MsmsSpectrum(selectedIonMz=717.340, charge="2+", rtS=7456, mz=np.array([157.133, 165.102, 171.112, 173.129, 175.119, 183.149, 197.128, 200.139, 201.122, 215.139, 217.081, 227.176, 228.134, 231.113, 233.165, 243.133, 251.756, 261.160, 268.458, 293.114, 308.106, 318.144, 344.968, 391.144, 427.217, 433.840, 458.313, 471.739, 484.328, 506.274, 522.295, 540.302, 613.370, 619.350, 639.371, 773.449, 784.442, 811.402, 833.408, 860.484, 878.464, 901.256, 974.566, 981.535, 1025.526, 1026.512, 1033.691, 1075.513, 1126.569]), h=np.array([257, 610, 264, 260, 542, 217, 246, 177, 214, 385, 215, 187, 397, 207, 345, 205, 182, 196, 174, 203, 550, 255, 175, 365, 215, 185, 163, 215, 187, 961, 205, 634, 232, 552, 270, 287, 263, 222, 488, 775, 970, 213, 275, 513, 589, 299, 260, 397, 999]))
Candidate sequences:
#1 FC[Carbamidomethyl]TFC[Carbamidomethyl]VIPYAR, very high
Monoisotopic mass: 1432.6632 Da
Explained intensity: 32%
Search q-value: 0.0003
Protein: Threonylcarbamoyladenosine tRNA methylthiotransferase MtaB (mtaB, O66772)
Position in protein: 155-165
Organism: Aquifex aeolicus
Observed mass: 1432.665 Da
Order not shown by the fragments: F1-C2, C5-V6, P8-A10
Identified fragments: 175.119 y1, 308.106 b2, 391.144 b3-H2O, 506.274 y4, 619.350 y5, 878.464 y7, 1025.526 y8, 1126.569 y9

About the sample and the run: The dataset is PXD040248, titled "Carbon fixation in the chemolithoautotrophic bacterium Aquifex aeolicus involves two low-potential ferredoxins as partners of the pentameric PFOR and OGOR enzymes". The sample analysed here came from Aquifex aeolicus. Sample conditions: strain: VF5; material: cells; medium: SME mineral medium with H2/CO2 and thiosulfate; time: late exponential phase; extract: soluble fraction. The digestion used trypsin. MS/MS on Q Exactive, fragmentation by HCD.